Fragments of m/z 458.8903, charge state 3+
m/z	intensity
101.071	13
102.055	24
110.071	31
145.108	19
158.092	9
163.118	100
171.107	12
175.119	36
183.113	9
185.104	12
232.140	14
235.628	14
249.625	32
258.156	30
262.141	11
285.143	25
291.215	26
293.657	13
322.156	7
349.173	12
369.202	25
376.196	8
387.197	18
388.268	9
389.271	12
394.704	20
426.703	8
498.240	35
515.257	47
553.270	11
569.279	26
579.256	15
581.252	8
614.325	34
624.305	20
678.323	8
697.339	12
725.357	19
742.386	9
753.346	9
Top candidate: [iTRAQ4plex]-SHEAQVQEM[Oxidation]R
Confidence in the match: secure
Alternative assignments: none in contention
Mass error: +0.8 ppm
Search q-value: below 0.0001
Source protein: Myosin-11 (Myh11, O08638)
Protein positions: 1189-1198
Identified fragments: [(101.071, "imm Q"), (102.055, "imm E"), (110.071, "imm H"), (145.108, "intact tag"), (158.092, "y1-NH3"), (175.119, "y1"), (185.104, "b2²⁺"), (232.140, "b1"), (249.625, "b3²⁺"), (258.156, "y2-CH4SO"), (285.143, "b4²⁺"), (322.156, "y2"), (349.173, "b5²⁺"), (369.202, "b2"), (387.197, "y3-CH4SO"), (498.240, "b3"), (515.257, "y4-CH4SO"), (569.279, "b4"), (579.256, "y4"), (614.325, "y5-CH4SO"), (678.323, "y5"), (697.339, "b5"), (742.386, "y6-CH4SO")]

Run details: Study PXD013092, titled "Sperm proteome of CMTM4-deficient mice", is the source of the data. The origin of the sample is Mus musculus. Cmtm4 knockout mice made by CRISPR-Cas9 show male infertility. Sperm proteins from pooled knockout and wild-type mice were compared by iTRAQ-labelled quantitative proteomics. Sample details: material: sperm; itraq mix: Cmtm4 knockout and wild type. The protease used was trypsin. Instrument = Q Exactive.